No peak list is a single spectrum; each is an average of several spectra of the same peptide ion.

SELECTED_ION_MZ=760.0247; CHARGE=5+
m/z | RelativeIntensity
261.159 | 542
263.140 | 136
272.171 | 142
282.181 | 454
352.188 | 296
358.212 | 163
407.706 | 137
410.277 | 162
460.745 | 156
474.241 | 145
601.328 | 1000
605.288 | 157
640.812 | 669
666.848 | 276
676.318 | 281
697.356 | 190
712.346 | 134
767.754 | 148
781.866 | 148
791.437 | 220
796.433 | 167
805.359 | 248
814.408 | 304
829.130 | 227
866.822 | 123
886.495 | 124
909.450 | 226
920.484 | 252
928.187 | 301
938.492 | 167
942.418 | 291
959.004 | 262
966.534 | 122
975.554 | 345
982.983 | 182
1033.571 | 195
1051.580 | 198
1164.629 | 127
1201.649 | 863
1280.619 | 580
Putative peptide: IFPLAGVTTNPSIIAAGKKPLDVVLPQLHEAMGGQGR [probable, 90%]
PTMs: none
Chemical formula: C171H283N47O48S
Theoretical neutral mass: 3795.0869 Da
Explained intensity: 49%
Cleavages seen: 17 of 36
From protein: Fructose-6-phosphate aldolase 1 (fsaA, P78055)
Protein's organism: Escherichia coli
Marked peaks:
261.159,b2
282.181,PLA internal
358.212,b3
474.241,y5
605.288,y6
640.812,y12 2+
676.318,y7
697.356,y13 2+
767.754,y22 3+
791.437,y23 3+
796.433,y15 2+
805.359,y8
829.130,y24 3+
866.822,y25 3+
928.187,y27 3+
942.418,y9
959.004,y18 2+
1033.571,y30 3+
1280.619,y12

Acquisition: Sample organism: Escherichia coli. Fragmentation was carried out by HCD.